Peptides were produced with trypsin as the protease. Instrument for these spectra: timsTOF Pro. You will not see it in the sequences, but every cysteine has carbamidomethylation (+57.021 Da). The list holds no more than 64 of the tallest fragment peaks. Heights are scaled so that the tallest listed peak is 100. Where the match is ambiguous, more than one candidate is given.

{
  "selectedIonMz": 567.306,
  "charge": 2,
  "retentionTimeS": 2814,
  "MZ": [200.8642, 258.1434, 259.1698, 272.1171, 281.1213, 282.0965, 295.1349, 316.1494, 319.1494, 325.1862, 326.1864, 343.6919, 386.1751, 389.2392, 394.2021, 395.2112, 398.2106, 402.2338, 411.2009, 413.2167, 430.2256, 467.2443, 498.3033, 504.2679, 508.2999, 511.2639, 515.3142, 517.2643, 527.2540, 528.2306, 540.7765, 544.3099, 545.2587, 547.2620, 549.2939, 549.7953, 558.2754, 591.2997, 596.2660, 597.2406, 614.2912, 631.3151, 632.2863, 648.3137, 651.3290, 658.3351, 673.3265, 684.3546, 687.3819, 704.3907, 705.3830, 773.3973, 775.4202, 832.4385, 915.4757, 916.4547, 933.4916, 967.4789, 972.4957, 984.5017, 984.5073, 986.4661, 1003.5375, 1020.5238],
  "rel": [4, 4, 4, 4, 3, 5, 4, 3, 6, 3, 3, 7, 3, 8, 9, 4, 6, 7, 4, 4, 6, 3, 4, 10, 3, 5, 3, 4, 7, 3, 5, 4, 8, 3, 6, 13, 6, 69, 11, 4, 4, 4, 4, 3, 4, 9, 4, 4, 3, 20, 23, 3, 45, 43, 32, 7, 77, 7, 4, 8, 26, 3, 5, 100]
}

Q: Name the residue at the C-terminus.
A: Lysine (K).

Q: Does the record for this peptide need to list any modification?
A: No, none to report.

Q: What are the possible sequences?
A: {"ISTGALSDLEK": 0.99}

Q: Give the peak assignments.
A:
m/z 258.1434: y2-H2O
m/z 316.1494: LSD internal
m/z 343.6919: y6-H2O^2
m/z 389.2392: y3
m/z 402.2338: a5
m/z 430.2256: b5
m/z 467.2443: y9^2
m/z 504.2679: y4
m/z 591.2997: y5
m/z 704.3907: y6
m/z 775.4202: y7
m/z 832.4385: y8
m/z 915.4757: y9-H2O
m/z 916.4547: y9-NH3
m/z 933.4916: y9
m/z 1020.5238: y10

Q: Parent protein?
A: ATP-dependent zinc metalloprotease FtsH (ftsH, A0A1J7BSN8), residues 523 to 533.

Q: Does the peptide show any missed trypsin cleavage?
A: Zero missed sites.

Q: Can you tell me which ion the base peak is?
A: The ion observed at m/z 1020.5238 is y10. It represents the last 10 residues (STGALSDLEK), charge 1+.